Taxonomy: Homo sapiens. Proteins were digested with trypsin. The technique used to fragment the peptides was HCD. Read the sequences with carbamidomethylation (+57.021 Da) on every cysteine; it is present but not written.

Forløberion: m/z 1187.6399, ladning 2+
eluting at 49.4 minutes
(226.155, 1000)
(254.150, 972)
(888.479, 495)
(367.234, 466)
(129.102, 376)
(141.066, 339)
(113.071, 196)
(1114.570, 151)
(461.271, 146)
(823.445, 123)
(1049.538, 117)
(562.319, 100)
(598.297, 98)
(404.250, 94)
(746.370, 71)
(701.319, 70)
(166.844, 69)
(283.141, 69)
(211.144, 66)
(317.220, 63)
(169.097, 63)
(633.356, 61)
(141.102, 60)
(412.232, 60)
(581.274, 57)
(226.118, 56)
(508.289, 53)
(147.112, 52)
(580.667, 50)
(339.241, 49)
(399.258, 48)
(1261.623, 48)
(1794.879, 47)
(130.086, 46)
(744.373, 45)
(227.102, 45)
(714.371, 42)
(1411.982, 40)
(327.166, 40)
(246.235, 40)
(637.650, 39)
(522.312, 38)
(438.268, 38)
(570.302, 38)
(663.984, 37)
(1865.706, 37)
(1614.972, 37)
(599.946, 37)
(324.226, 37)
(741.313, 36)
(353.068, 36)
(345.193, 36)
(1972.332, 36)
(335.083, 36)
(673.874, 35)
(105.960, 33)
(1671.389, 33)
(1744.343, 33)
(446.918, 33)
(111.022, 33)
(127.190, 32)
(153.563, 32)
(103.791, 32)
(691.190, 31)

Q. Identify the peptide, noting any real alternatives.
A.
* (+43.01)-PLLAPKPQGPAFPEPGTATGSGIK: almost certain

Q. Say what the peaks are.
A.
a1+	113.071
y1-H2O+	129.102
y1-NH3+	130.086
b1+	141.066
int(AP-CO)	141.102
y1+	147.112
int(AP)	169.097
int(PQ)	226.118
a2+	226.155
int(PE)	227.102
b2+	254.150
int(PQG)	283.141
y3+	317.220
int(PGTA)	327.166
a3+	339.241
b3+	367.234
y4+	404.250
b4+	438.268
y5+	461.271
int(PKPQG)	508.289
y6+	562.319
int(PQGPAF)	598.297
y7+	633.356
y10+	888.479
b22-NH3++	1049.538
y12+	1114.570

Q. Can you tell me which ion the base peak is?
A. At m/z 226.155: a2+, corresponding to the first 2 residues (PL), charge 1+, minus CO.

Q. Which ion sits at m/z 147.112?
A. That's y1+ at m/z 147.112, in other words the last residue (K), charge 1+.

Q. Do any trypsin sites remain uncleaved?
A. None present.

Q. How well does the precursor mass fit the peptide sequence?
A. The mass error is -1.7 ppm, as the calculated m/z is 1187.6419.